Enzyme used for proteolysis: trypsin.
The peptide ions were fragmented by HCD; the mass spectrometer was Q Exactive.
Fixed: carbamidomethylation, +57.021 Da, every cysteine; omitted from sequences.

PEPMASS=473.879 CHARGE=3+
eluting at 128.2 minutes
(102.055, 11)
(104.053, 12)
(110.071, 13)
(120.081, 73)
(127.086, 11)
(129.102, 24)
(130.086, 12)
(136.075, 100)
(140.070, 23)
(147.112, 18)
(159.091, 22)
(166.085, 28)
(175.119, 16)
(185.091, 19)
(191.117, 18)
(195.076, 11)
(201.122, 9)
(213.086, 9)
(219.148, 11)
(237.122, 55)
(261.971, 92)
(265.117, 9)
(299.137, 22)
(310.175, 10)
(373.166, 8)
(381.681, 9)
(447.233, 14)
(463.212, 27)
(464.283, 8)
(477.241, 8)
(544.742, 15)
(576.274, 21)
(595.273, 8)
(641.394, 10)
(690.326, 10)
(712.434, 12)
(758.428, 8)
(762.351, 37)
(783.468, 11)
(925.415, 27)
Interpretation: ETTYYWEHYK 0.99
PTMs: none
Elemental formula: C68H86N14O20
Calculated mass: 1418.6143 Da
Share of listed intensity explained: 51%
Bond coverage: 7 of 9
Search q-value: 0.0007
Measured neutral mass: 1418.615 Da
Fragment matches: {"102.06": "a1", "110.07": "immonium H", "129.10": "y1-H2O", "130.09": "y1-NH3", "136.08": "immonium Y", "147.11": "y1", "159.09": "immonium W", "213.09": "b2-H2O", "237.12": "internal TY-CO", "265.12": "internal TY", "310.18": "y2", "373.17": "y5-NH3^2", "381.68": "y5^2", "447.23": "y3", "463.21": "y6^2", "544.74": "y7^2", "576.27": "y4", "762.35": "y5", "925.42": "y6"}